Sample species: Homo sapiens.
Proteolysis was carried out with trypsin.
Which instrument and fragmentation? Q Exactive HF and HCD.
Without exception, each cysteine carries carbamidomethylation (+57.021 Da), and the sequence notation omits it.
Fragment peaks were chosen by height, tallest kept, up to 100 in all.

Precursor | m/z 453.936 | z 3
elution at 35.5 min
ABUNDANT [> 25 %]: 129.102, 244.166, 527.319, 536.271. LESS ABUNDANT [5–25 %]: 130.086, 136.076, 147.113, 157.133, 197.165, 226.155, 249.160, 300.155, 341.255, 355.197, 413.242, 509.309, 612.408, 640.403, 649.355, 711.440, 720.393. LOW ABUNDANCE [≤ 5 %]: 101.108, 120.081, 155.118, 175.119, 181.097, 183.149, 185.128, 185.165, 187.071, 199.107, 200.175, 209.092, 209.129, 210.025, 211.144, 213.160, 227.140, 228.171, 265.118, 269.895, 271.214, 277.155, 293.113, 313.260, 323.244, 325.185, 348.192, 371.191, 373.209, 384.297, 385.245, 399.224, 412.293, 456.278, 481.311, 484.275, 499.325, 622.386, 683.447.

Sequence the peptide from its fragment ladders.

Precursor m/z 453.936, charge 3+, neutral mass 1358.786 Da.

The y ions, taken from the C-terminus, build up from water plus a proton (19.018):
y1 147.113: +128.095 = K
y2 244.166: +97.053 = P
y3 373.209: +129.043 = E
y4 536.271: +163.062 = Y
y5 649.355: +113.084 = L/I
y6 720.393: +71.038 = A
Step from the final y ion to the whole peptide (MH+): 639.40 = an unresolved gap

From the N-terminus, the b series, with one proton (1.007) as its origin:
b2 228.171: +227.164 = a gap (could be K + V, in either order)
b3 341.255: +113.084 = L/I
b4 412.293: +71.038 = A
b5 527.319: +115.026 = D
b6 640.403: +113.084 = L/I
b7 711.440: +71.037 = A

What the steps support is [gap 227.164]LADLALYEPK; they leave the rest open. Leu and Ile weigh the same, so both are written L.

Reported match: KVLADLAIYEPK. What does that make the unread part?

Gap 227.164 -> KV (227.163)
Its calculated mass is 1358.781 Da, and the precursor gives 1358.786.

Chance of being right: 0.99
Assignments: 147.113 y1, 244.166 y2, 373.209 y3, 536.271 y4, 649.355 y5, 325.185 y5++, 720.393 y6, 228.171 b2, 341.255 b3, 412.293 b4, 527.319 b5, 640.403 b6, 711.440 b7, 129.102 y1-H2O, 130.086 y1-NH3, 226.155 y2-H2O, 227.140 y2-NH3, 355.197 y3-H2O, 211.144 b2-NH3, 323.244 b3-H2O, 509.309 b5-H2O, 101.108 a1, 200.175 a2, 313.260 a3, 384.297 a4, 499.325 a5, 612.408 a6, 683.447 a7, 157.133 internal LA-CO, 185.128 internal LA, 185.165 internal VL-CO, 187.071 internal AD, 213.160 internal VL, 249.160 internal IY-CO, 265.118 internal YE-CO, 277.155 internal IY, 293.113 internal YE, 300.155 internal LAD, 348.192 internal AIY, 371.191 internal ADLA, 399.224 internal VLAD, 413.242 internal LADL, 136.076 imm(Y)